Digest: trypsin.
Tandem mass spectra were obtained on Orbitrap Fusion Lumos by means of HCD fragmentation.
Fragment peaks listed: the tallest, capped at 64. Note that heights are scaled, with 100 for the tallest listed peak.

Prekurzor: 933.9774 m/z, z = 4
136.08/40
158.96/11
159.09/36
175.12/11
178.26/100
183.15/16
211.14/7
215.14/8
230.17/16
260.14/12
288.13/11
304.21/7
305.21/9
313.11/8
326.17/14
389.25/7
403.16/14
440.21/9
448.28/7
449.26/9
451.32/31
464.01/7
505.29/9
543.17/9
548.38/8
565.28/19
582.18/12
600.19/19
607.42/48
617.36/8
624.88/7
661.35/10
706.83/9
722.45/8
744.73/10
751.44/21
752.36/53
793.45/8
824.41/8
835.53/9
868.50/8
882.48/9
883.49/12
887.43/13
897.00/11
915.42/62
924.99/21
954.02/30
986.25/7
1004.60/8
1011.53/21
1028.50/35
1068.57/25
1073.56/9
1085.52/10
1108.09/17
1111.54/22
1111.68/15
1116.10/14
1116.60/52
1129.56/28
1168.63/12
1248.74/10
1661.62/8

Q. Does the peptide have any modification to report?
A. Yes. On the peptide: a TMTpro tag on the N-terminus, carbamidomethylation on C4 and a TMTpro tag on K26.

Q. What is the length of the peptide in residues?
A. 27 residues in total.

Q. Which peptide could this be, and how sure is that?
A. (tmtpro)-AESC(cam)YLTWDAPLDNGGSEITHYIIDK(tmtpro)R - 99%

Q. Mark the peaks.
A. 136.08 imm. Y; 159.09 imm. W; 175.12 y1; 183.15 PL-CO internal; 211.14 PL internal; 215.14 LT internal; 260.14 TW-CO internal; 288.13 TW internal; 304.21 y2^2; 305.21 whole tag; 326.17 PLD internal; 403.16 TWD internal; 440.21 PLDN internal; 505.29 b2; 607.42 y2; 624.88 y7^2; 722.45 y3; 744.73 y17^3; 752.36 b4; 835.53 y4; 868.50 y12^2; 887.43 a5; 897.00 y13^2; 915.42 b5; 954.02 y14^2; 1011.53 y15^2; 1028.50 b6; 1108.09 y17-NH3^2; 1111.54 b7-H2O; 1111.68 y6; 1116.60 y17^2; 1129.56 b7; 1248.74 y7